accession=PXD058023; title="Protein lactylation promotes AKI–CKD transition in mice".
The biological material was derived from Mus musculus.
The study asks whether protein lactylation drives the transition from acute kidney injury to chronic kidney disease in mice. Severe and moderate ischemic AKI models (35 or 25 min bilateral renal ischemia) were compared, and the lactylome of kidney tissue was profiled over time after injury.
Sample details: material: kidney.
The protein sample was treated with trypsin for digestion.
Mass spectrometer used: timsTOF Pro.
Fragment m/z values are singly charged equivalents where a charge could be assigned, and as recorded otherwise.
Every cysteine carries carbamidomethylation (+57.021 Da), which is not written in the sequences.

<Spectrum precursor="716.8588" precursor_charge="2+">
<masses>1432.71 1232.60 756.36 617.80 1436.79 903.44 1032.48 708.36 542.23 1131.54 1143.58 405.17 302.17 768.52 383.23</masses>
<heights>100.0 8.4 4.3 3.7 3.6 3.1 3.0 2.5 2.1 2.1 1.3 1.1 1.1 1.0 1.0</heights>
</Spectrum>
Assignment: TVTVEFK[hydroxyisobutyryl]HDDR
Estimated confidence: 90%
Modified residues: hydroxyisobutyrylation on K7; Molecular formula: C62H97N17O22; Monoisotopic mass: 1431.6994 Da; Precursor error: +2.5 ppm; Cleavages seen: 8 of 10; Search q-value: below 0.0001; From protein: SEC24 homolog C, COPII coat complex component (Sec24c, G3X972); Protein positions: 790-800; Species: Mus musculus; Observed mass: 1431.703 Da
Annotated peaks:
* 302.17 = b3
* 383.23 = b4-H2O
* 405.17 = y3
* 542.23 = y4
* 756.36 = y5
* 903.44 = y6
* 1032.48 = y7
* 1131.54 = y8
* 1143.58 = b9
* 1232.60 = y9
* 1432.71 = precursor